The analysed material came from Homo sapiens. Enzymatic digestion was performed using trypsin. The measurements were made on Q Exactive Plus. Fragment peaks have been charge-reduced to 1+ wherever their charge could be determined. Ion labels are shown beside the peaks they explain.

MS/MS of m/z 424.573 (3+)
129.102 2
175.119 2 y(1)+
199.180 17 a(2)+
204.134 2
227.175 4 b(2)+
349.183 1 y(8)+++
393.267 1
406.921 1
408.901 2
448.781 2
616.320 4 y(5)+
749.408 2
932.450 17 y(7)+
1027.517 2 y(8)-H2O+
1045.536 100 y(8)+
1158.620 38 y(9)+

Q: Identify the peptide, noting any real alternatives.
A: LLLC[Carbamidomethyl]RPWASR (99%)